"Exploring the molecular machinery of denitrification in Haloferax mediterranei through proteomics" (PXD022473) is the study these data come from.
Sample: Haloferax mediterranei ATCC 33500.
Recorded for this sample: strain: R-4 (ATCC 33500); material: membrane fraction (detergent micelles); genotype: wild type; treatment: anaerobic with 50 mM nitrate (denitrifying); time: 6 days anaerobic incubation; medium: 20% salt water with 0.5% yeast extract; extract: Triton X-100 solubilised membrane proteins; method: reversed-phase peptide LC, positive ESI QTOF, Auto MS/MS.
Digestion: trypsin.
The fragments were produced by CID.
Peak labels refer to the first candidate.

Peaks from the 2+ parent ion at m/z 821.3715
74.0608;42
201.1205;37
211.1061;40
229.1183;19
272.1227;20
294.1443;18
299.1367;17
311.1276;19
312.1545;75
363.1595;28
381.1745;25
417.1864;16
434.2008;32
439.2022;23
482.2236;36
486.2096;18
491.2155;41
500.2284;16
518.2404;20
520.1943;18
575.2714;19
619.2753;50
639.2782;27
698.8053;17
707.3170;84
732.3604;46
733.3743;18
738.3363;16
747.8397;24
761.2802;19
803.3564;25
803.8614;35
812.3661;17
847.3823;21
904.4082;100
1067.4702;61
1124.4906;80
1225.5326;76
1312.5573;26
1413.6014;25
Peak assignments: y4 = 434.2008 | y5 +G = 491.2155 | y6 +Q = 619.2753 | y7 +L = 732.3604 | y8 +D = 847.3823 | y9 +G = 904.4082 | y10 +Y = 1067.4702 | y11 +G = 1124.4906 | y12 +T = 1225.5326 | y13 +S = 1312.5573 | y14 +T = 1413.6014 | y14(2+) = 707.3170 | b2 +EV = 229.1183 | b5 +TST = 518.2404 | b6 +G = 575.2714 | b7 +Y = 738.3363 | y14-NH3(2+) = 698.8053 | y15-H2O(2+) = 747.8397 | b2-H2O = 211.1061 | b3-H2O = 312.1545 | b5-H2O = 500.2284 | a2 = 201.1205 | precursor-H2O(2+) = 812.3661 | Imm-T = 74.0608
Likeliest peptide: EVTSTGYGDLQGGSDR
Probability correct: 0.99
PTMs: none; Formula: C66H104N20O29; Calculated mass: 1640.7278 Da; Intensity explained: 73%; Bonds covered: 11 of 15; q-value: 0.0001; Observed mass: 1640.728 Da